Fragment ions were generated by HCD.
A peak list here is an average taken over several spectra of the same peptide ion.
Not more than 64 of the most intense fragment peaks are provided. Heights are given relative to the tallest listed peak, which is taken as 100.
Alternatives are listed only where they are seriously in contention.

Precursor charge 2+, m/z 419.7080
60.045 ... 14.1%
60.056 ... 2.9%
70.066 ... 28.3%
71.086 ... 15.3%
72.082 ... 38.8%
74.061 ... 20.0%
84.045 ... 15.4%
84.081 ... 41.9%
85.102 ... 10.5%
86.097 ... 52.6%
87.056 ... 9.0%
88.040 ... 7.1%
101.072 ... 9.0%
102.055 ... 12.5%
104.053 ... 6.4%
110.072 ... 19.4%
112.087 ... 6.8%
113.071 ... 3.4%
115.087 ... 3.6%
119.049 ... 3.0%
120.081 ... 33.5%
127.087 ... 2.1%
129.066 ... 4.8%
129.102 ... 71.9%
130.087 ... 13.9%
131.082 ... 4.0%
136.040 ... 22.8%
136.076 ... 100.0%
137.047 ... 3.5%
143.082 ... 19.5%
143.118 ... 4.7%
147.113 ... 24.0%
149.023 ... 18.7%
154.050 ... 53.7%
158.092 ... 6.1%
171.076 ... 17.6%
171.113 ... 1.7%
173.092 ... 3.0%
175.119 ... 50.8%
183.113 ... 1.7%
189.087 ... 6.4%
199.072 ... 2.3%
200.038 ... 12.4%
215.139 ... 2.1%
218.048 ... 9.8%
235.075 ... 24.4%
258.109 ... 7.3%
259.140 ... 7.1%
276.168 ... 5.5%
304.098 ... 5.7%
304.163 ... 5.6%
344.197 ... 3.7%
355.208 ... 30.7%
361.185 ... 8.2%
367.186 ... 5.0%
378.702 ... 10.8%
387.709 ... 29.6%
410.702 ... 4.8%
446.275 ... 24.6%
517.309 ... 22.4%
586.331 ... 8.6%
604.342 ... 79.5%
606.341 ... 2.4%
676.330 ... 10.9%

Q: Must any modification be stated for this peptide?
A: Yes. Modification(s): oxidation on M2.

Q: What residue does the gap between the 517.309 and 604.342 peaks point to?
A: Observed 87.033, residue mass 87.032, matched to serine (S).

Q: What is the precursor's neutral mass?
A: 837.401 Da. Working: subtract the proton mass 1.00728 from the m/z, then multiply by 2.

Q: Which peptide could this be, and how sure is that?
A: SM(+15.99)SAGLTR
Reliability: 0.99
Alternatives: none close

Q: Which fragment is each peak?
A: a1 = 60.045, immonium T = 74.061, immonium L/I = 86.097, immonium M = 104.053, immonium R-NH3 = 112.087, y1-NH3 = 158.092, b2-CH4SO = 171.076, y1 = 175.119, b2 = 235.075, b3-CH4SO = 258.109, y2-NH3 = 259.140, y2 = 276.168, b3-H2O = 304.098, y7-H2O²⁺ = 367.186, parent-CH4SO²⁺ = 387.709, parent-H2O²⁺ = 410.702, y4 = 446.275, y5 = 517.309, y6-H2O = 586.331, y6 = 604.342

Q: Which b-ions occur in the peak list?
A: b2.

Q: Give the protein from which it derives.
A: AMP nucleosidase (amn, P0AE12), residues 137 to 144.